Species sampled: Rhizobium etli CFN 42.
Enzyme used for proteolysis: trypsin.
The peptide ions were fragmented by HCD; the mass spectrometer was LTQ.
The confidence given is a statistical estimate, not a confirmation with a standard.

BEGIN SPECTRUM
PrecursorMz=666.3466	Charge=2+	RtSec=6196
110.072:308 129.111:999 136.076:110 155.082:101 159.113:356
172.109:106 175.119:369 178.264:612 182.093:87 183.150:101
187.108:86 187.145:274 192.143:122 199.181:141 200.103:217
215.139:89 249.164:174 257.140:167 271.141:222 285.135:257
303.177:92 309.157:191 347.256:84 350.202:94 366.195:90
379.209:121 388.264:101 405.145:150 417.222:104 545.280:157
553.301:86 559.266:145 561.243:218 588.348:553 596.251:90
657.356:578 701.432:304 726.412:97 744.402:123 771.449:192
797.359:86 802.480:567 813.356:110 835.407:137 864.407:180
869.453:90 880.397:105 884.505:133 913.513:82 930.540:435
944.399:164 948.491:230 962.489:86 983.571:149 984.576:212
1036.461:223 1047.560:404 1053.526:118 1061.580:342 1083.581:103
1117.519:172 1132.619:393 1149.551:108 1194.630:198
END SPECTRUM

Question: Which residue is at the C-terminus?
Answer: The residue is arginine (R).

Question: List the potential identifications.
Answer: HFVLNAGVDGFR
Estimated confidence: 0.99

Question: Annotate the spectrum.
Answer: 110.072 (immonium H) | 175.119 (y1) | 257.140 (a2) | 285.135 (b2) | 366.195 (b3-H2O) | 379.209 (y3) | 835.407 (y8) | 948.491 (y9) | 1047.560 (y10) | 1194.630 (y11)
Looks chimeric with: QAAMQTIGAALTR/2 at m/z 666.36, with 200.103 (b2) | 271.141 (b3) | 588.348 (y6) | 701.432 (y7) | 802.480 (y8) | 930.540 (y9) | 1061.580 (y10) | 1132.619 (y11)